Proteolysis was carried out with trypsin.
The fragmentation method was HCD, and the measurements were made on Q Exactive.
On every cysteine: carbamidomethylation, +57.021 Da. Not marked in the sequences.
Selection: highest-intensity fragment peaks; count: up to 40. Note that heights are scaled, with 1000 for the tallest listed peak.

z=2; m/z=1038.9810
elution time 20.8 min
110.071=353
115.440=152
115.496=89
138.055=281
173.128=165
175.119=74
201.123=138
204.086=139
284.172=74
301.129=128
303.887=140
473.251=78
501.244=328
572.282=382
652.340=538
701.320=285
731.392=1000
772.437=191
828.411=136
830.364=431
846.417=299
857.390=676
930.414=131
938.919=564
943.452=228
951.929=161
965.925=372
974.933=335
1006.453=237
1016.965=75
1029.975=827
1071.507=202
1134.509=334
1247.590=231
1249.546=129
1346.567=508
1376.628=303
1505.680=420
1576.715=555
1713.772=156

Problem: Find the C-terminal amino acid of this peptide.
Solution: Lysine (K)

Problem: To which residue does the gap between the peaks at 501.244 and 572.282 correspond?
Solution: A difference of 71.038 is observed; it matches alanine (A), residue mass 71.037.

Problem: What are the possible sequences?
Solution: TVYHAEEIQCN[Deamidated]GRSFHK
Assignment confidence: 0.99

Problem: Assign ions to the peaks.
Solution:
| m/z | ion |
|---|---|
| 284.172 | y2 |
| 731.392 | y6 |
| 846.417 | y7 |
| 1006.453 | y8 |
| 1134.509 | y9 |
| 1247.590 | y10 |
| 1376.628 | y11 |
| 1505.680 | y12 |
| 1576.715 | y13 |
| 1713.772 | y14 |
| 857.390 | y14^2 |
| 938.919 | y15^2 |
| 201.123 | b2 |
| 501.244 | b4 |
| 572.282 | b5 |
| 701.320 | b6 |
| 830.364 | b7 |
| 943.452 | b8 |
| 1071.507 | b9 |
| 1346.567 | b11 |
| 965.925 | b16^2 |
| 828.411 | y7-H2O |
| 930.414 | y15-NH3^2 |
| 173.128 | a2 |
| 473.251 | a4 |
| 1029.975 | prec-H2O^2 |
| 301.129 | internal-YH |
| 110.071 | immonium H |

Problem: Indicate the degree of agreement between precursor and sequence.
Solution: The m/z should be 1038.9814 in theory, so the error is -0.4 ppm.

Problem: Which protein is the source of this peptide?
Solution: Cysteine and glycine-rich protein 3 (CSRP3, P50461), residues 16 to 32.

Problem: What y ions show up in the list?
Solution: y2, y6, y7, y8, y9, y10, y11, y12, y13, y14 and y15.

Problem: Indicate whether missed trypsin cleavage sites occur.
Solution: After R13; 1 in total.